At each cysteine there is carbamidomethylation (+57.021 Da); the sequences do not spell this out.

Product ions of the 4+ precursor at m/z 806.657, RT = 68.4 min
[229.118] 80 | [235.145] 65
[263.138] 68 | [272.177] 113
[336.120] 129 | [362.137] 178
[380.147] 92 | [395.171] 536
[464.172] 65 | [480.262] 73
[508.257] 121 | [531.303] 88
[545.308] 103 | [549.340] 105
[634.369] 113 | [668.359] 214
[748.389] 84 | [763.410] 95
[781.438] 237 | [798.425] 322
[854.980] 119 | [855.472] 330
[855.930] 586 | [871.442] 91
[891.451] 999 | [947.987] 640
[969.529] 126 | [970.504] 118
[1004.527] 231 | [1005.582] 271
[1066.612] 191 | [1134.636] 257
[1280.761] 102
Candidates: {"QFGM[Oxidation]MQSQIGYDILAEDTITALLHNNRK": "45%", "QFGMM[Oxidation]QSQIGYDILAEDTITALLHNNRK": "45%"}
Protein: Inositol 1,4,5-trisphosphate-gated calcium channel ITPR3 (Itpr3, P70227) | Position in protein: 577-604
Ion assignments for the leading candidate: 798.43: y14^2+, 781.44: y6, 668.36: y5, 1066.61: y9, 854.98: y15^2+, 1280.76: y11, 531.30: y4

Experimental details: Origin (species): Mus musculus. Digestion was done with trypsin. The experiment used Q Exactive as its mass spectrometer.